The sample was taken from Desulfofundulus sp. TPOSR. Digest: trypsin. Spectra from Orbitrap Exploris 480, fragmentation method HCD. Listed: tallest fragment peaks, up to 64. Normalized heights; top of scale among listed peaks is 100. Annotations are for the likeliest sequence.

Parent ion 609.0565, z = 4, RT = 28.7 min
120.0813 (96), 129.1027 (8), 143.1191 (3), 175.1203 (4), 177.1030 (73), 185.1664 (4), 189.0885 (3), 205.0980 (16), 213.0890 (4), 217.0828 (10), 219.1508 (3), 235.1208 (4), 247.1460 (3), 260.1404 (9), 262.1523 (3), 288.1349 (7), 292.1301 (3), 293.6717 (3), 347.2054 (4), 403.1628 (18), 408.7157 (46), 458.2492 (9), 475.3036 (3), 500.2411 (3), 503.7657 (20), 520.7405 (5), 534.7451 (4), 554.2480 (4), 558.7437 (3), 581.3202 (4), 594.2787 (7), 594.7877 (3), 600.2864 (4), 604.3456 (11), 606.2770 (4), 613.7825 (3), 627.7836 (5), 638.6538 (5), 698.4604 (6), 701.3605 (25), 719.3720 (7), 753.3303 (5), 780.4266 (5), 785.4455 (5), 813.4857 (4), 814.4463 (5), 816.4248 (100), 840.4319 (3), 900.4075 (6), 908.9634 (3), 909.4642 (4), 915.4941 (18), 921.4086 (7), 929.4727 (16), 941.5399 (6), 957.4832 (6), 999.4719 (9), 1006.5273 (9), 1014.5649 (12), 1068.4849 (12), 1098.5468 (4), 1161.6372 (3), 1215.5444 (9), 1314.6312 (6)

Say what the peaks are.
{"y_1": 175.1203, "y_3": 347.2054, "y_4": 475.3036, "y_5": 604.3456, "y_6": 719.3720, "y_7": 816.4248, "y_7^2": 408.7157, "y_8": 915.4941, "y_8^2": 458.2492, "y_9": 1014.5649, "y_10": 1161.6372, "y_10^2": 581.3202, "y_15^2": 840.4319, "y_16^2": 908.9634, "y_17^2": 957.4832, "y_17^3": 638.6538, "b_2": 205.0980, "b_3": 292.1301, "y_5-H2O^2": 293.6717, "y_6-H2O": 701.3605, "b_4-H2O": 403.1628, "b_11-H2O^2": 554.2480, "b_12-H2O^2": 627.7836, "a_2": 177.1030, "internal SE-CO": 189.0885, "internal PD": 213.0890, "internal SE": 217.0828, "internal FV-CO": 219.1508, "internal PH": 235.1208, "internal FV": 247.1460, "imm. F": 120.0813, "y_16^2 isotope": 909.4642}

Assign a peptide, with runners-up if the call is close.
GFSEVPHAGDQFFVVPDEKTAR [confident, 99%]